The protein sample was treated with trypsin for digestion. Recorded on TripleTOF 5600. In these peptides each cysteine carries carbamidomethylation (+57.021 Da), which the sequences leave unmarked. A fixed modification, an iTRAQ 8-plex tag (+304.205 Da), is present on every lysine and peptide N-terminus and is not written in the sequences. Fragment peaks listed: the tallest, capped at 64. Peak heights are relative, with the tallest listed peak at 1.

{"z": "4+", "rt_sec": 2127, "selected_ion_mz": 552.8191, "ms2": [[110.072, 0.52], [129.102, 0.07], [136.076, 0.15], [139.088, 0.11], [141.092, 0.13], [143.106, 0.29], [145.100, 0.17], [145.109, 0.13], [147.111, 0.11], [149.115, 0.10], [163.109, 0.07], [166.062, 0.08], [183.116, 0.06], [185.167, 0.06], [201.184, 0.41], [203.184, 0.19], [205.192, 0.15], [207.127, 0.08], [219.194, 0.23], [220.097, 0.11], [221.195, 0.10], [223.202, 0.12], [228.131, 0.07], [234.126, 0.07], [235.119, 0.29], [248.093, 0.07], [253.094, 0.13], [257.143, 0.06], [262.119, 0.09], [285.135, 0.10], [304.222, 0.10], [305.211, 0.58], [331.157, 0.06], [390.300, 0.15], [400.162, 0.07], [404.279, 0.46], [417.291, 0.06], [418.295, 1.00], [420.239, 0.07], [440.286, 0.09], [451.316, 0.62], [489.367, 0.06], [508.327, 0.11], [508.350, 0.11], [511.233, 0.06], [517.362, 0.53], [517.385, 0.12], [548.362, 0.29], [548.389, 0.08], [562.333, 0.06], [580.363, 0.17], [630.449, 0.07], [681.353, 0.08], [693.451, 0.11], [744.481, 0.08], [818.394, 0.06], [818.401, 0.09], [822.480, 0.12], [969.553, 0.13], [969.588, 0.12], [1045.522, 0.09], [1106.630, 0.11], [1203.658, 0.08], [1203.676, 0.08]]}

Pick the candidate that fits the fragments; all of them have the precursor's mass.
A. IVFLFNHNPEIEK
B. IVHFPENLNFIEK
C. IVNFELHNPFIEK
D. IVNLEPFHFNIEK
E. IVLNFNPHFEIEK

Answer: E, IVLNFNPHFEIEK.

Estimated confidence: very high
Matched peaks:
- y1, 451.32
- y2, 580.36
- y3, 693.45
- y4, 822.48
- y5, 969.55
- y6, 1106.63
- y7, 1203.68
- b1, 418.30
- b2, 517.36
- b3, 630.45
- b4, 744.48
- a1, 390.30
- a2, 489.37
- internal PHFE, 511.23
- imm(H), 110.07
- tag ion, 305.21